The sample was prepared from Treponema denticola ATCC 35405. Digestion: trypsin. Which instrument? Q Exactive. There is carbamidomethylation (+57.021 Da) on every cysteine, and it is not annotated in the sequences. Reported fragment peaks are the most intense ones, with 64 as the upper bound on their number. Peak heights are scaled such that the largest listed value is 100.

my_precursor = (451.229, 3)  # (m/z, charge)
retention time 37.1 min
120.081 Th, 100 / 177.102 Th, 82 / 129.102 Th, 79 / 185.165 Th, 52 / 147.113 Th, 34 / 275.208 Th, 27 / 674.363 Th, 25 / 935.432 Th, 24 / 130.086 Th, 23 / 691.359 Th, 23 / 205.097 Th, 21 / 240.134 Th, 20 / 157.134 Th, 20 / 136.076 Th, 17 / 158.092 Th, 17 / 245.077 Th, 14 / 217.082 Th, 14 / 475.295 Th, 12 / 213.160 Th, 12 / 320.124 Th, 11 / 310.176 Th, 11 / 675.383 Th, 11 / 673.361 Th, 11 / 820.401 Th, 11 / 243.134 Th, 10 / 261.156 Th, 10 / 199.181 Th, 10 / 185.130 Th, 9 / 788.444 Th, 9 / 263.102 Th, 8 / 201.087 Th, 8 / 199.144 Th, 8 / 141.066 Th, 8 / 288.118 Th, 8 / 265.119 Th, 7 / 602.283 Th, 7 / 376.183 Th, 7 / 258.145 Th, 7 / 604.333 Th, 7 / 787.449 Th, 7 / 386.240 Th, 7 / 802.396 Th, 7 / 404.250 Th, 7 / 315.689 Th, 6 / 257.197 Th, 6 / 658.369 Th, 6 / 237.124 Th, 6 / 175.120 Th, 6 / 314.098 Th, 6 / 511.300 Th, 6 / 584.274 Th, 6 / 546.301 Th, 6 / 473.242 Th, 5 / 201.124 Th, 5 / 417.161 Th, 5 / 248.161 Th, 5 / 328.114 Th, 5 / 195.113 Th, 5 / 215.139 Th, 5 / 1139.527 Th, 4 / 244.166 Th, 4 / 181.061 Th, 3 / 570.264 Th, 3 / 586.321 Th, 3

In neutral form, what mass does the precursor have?
Neutral mass = 3 × (m/z − 1.00728) = 1350.665 Da.

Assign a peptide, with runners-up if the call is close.
IVGFDESEAEKK
Est. probability: 0.99

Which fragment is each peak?
y1 147.113
y2 275.208
y3 404.250
y5 604.333
y6 691.359
y7 820.401
y8 935.432
y10 1139.527
y10^2+ 570.264
b2 213.160
y1-H2O 129.102
y1-NH3 130.086
y2-H2O 257.197
y3-H2O 386.240
y5-H2O 586.321
y7-H2O 802.396
a2 185.165
int(SEA) 288.118
int(GFD) 320.124
int(ESEA) 417.161
imm F 120.081

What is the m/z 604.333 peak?
For m/z 604.333, the assignment is y5: the last 5 residues (EAEKK), charge 1+.

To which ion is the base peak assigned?
Ion imm F is the peak at m/z 120.081: the immonium ion of phenylalanine.

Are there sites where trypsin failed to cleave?
1 left uncut: after K11.